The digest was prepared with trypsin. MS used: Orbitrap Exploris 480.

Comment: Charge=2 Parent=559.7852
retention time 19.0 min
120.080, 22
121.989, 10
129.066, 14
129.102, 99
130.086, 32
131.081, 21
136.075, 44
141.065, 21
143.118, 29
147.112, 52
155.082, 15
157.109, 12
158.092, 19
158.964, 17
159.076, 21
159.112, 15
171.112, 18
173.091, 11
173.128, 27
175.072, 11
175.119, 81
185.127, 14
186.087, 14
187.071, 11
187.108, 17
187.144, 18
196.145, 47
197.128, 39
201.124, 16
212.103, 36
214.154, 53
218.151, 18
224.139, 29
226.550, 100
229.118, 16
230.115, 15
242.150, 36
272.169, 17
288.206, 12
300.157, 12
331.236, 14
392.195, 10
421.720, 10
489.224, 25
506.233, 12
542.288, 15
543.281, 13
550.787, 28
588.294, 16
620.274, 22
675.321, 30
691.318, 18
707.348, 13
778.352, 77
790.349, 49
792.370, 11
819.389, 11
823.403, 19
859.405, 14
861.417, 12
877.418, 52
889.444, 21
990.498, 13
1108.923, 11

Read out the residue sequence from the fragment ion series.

Charge 2+ and m/z 559.7852 put the neutral mass of the precursor at 1117.556 Da.

y ladder (C-terminus first), start = water + proton (19.018):
y1 147.112: +128.094 = K
y3 392.195: +245.083 = a gap that could be M + N
y(n) 506.233: +114.038 = a mass that would fit N, or G + G
y(n) 620.274: +114.041 = N
y(n) 691.318: +71.044 = A
y(n) 778.352: +87.034 = S
y(n) 877.418: +99.066 = V
y(n) 990.498: +113.080 = L/I
From the last y ion to the intact peptide (MH+): 128.07 = Q

These singly charged ions give only part of the sequence: QLVSAN{114.038}{245.083}K. Mass does not tell L from I, so L stands for either.

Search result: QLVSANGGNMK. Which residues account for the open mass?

GG weighs 114.043, for the gap of 114.038.
NM weighs 245.083, for the gap of 245.083.
Its calculated mass is 1117.555 Da, and the precursor gives 1117.556.

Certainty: 0.99
What each peak is: 129.10 (y_1-18); 130.09 (y_1-17); 147.11 (y_1); 214.15 (a_2); 224.14 (b_2-18); 242.15 (b_2); 392.20 (y_3); 506.23 (y_5); 620.27 (y_6); 691.32 (y_7); 778.35 (y_8); 823.40 (b_9-18); 859.41 (y_9-18); 877.42 (y_9); 990.50 (y_10)